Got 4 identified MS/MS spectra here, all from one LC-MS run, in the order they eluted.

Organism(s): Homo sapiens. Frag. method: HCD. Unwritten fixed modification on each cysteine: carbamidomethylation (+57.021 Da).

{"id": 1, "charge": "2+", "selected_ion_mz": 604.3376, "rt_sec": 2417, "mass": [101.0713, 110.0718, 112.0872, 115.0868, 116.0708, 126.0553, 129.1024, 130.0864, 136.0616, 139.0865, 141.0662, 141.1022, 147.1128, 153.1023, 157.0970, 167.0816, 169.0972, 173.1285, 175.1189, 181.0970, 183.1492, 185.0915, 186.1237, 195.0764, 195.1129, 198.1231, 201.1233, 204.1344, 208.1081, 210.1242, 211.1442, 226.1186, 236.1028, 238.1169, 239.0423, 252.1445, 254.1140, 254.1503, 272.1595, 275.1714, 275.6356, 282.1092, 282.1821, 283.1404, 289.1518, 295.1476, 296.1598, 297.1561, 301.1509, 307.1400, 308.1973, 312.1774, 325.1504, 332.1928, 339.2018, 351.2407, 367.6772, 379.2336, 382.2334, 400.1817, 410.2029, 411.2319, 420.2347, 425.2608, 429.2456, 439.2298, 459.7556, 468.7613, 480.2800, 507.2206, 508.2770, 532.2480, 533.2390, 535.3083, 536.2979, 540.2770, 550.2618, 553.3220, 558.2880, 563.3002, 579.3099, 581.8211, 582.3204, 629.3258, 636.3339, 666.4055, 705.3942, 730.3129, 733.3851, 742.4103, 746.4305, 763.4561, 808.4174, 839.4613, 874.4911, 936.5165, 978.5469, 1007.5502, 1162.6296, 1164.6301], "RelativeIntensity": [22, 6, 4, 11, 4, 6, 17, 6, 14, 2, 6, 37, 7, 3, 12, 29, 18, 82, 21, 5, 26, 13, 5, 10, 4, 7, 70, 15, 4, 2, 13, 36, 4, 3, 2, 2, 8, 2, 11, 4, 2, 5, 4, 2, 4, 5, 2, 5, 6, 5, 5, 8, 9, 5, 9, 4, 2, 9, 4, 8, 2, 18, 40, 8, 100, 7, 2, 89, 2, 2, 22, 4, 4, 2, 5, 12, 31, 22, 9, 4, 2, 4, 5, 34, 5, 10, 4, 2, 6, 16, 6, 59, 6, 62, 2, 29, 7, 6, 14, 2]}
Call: TVAPPLAEPGAGK
Estimated probability: 0.99
Could also be: none
From protein: Dihydrolipoyllysine-residue succinyltransferase component of 2-oxoglutarate dehydrogenase complex, mitochondrial (DLST, P36957)
Measured neutral mass: 1206.661 Da
Stretches of unproven order: T1-V2
Peak identities:
147.1128	y1
204.1344	y2
275.1714	y3
332.1928	y4
429.2456	y5
558.2880	y6
629.3258	y7
742.4103	y8
839.4613	y9
420.2347	y9^2
936.5165	y10
468.7613	y10^2
1007.5502	y11
201.1233	b2
272.1595	b3
129.1024	y1-H2O
130.0864	y1-NH3
186.1237	y2-H2O
540.2770	y6-H2O
411.2319	y9-H2O^2
459.7556	y10-H2O^2
254.1503	b3-H2O
173.1285	a2
141.1022	AP-CO internal
169.0972	AP internal
183.1492	PL-CO internal
195.1129	PP internal
211.1442	PL internal
226.1186	PGA internal
282.1821	PLA internal
283.1404	PGAG internal
308.1973	PPL internal
379.2336	APPL internal
508.2770	PPLAE internal

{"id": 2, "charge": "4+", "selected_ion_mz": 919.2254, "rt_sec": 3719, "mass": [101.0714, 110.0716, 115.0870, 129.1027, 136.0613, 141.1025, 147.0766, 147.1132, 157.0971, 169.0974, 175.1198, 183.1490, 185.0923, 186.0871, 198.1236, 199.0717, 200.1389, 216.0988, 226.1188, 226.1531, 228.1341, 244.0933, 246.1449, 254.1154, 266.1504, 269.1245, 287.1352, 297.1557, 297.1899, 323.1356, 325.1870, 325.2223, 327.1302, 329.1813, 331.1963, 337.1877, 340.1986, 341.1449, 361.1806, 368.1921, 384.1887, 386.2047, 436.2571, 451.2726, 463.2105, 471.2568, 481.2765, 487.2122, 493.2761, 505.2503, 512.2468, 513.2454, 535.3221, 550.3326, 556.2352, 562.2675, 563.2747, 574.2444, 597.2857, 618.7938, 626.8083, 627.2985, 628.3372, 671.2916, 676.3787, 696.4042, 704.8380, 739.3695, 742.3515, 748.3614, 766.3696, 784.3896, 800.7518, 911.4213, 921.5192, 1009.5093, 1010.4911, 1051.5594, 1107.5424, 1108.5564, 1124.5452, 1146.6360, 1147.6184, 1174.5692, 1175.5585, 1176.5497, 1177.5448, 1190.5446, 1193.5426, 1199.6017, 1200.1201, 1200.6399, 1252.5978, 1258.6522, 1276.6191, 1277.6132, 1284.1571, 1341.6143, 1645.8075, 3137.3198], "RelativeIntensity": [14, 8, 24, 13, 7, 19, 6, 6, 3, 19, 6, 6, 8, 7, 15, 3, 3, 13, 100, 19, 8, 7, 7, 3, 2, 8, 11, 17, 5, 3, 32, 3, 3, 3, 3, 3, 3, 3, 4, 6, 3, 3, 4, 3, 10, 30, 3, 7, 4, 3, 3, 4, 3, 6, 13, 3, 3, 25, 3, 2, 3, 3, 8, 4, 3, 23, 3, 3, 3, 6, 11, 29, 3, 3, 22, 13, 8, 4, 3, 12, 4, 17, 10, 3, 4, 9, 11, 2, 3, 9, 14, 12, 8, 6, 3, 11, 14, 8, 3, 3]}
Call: SPSSSQPLPQVPAPAQSQTQFHVQPQPQPKPQVQ
Estimated probability: 0.90
Could also be: none
From protein: Zyxin (ZYX, Q15942)
Measured neutral mass: 3672.872 Da
Stretches of unproven order: S1-P2, S3-Q6, P9-Q10, P12-A13, P14-Q16, S17-Q24, P25-Q26, P27-Q28, P29-K30, P31-Q32
Peak identities:
147.0766	y1
246.1449	y2
471.2568	y4
696.4042	y6
921.5192	y8
1146.6360	y10
1051.5594	y18^2
1199.6017	y21^2
185.0923	b2
574.2444	b6
671.2916	b7
784.3896	b8
1009.5093	b10
1108.5564	b11
228.1341	y2-H2O
340.1986	y6-NH3^2
254.1154	b3-H2O
341.1449	b4-H2O
556.2352	b6-H2O
766.3696	b8-H2O
1258.6522	b13-H2O
157.0971	a2
266.1504	PAP internal
269.1245	AQS-H2O internal
287.1352	AQS internal
297.1557	PAQ internal
325.1870	PQV internal
337.1877	PAPA internal
368.1921	APAQ internal
384.1887	PAQS internal
436.2571	QPLP internal
487.2122	PSSSQ internal
493.2761	PQVPA internal
512.2468	PAQSQ internal
535.3221	PLPQV internal
550.3326	PKPQV internal
676.3787	PQPQPK internal
101.0714	immonium Q
110.0716	immonium H

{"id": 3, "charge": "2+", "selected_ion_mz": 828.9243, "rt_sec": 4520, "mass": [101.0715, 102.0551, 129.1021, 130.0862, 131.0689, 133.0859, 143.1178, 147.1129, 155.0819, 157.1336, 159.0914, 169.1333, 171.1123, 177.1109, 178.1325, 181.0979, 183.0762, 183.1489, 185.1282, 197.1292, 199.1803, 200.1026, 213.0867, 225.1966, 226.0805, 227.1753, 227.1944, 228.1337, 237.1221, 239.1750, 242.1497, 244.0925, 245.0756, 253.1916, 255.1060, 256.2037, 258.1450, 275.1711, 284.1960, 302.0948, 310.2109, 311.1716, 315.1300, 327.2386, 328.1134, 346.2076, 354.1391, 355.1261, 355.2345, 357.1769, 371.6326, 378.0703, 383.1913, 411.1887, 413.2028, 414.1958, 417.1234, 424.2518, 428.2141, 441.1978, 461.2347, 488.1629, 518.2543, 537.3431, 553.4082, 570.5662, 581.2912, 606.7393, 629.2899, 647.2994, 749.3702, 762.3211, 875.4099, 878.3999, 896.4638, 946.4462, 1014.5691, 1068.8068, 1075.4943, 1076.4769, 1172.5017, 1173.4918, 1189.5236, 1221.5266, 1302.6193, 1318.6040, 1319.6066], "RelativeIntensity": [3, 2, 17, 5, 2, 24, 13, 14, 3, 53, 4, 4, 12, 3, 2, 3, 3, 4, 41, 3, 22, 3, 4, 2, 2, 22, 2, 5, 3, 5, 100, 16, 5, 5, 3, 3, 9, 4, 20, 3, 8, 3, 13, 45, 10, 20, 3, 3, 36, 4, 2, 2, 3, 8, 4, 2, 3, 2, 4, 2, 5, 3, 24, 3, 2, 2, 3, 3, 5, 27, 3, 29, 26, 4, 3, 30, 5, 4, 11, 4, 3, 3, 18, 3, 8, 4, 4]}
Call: AIGLINEALDEGDAQK
Estimated probability: 0.99
Could also be: none
From protein: Ras GTPase-activating-like protein IQGAP1 (IQGAP1, P46940)
Measured neutral mass: 1655.834 Da
Stretches of unproven order: A1-I2
Peak identities:
147.1129	y1
275.1711	y2
346.2076	y3
461.2347	y4
518.2543	y5
647.2994	y6
762.3211	y7
875.4099	y8
946.4462	y9
1075.4943	y10
1189.5236	y11
1302.6193	y12
185.1282	b2
242.1497	b3
355.2345	b4
129.1021	y1-H2O
130.0862	y1-NH3
258.1450	y2-NH3
629.2899	y6-H2O
1172.5017	y11-NH3
157.1336	a2
327.2386	a4
143.1178	IG-CO internal
171.1123	IG internal
199.1803	LI-CO internal
200.1026	AQ internal
226.0805	NE-H2O internal
227.1753	LI internal
228.1337	IN internal
244.0925	NE internal
245.0756	DE internal
284.1960	IGL internal
315.1300	NEA internal
357.1769	INE internal
417.1234	DEGD internal
428.2141	INEA internal
101.0715	immonium Q
102.0551	immonium E

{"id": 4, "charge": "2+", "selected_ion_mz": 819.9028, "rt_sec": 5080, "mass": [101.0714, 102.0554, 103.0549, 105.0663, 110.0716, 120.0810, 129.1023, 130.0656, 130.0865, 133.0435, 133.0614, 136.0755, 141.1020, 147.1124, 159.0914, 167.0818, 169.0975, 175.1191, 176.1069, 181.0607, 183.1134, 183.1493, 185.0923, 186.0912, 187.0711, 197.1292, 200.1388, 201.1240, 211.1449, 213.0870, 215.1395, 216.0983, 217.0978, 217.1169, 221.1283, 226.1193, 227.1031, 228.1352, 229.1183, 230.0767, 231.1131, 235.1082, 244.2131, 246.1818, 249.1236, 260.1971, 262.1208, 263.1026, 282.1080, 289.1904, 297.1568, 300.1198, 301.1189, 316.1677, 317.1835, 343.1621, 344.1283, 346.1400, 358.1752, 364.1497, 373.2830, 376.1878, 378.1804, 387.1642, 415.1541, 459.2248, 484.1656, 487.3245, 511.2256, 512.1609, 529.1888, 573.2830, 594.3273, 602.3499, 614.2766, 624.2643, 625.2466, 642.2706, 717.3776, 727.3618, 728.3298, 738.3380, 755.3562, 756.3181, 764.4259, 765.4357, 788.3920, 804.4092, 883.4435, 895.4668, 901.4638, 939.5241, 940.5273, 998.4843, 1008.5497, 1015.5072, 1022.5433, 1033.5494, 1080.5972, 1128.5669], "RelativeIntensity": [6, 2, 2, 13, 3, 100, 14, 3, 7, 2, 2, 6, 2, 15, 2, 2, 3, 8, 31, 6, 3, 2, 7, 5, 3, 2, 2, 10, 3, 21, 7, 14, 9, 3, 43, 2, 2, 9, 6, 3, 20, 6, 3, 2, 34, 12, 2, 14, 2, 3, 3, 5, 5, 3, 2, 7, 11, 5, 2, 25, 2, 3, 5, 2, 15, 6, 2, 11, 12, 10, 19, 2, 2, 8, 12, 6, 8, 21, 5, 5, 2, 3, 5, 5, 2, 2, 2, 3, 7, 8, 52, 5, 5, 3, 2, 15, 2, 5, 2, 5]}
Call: FTFDLNPSDDNILK
Estimated probability: 0.99
Could also be: none
From protein: Plexin-D1 (PLXND1, Q9Y4D7)
Measured neutral mass: 1637.791 Da
Stretches of unproven order: F1-T2, F3-L5
Peak identities:
147.1124	y1
260.1971	y2
373.2830	y3
487.3245	y4
602.3499	y5
717.3776	y6
804.4092	y7
901.4638	y8
1015.5072	y9
249.1236	b2
129.1023	y1-H2O
130.0865	y1-NH3
998.4843	y9-NH3
231.1131	b2-H2O
378.1804	b3-H2O
221.1283	a2
167.0818	PS-H2O internal
185.0923	PS internal
200.1388	LN-CO internal
201.1240	DL-CO internal
228.1352	LN internal
229.1183	DL internal
230.0767	DN internal
235.1082	FD-CO internal
263.1026	FD internal
282.1080	PSD-H2O internal
300.1198	PSD internal
343.1621	DLN internal
346.1400	TFD-H2O internal
364.1497	TFD internal
376.1878	FDL internal
529.1888	PSDDN internal
642.2706	PSDDNI internal
120.0810	immonium F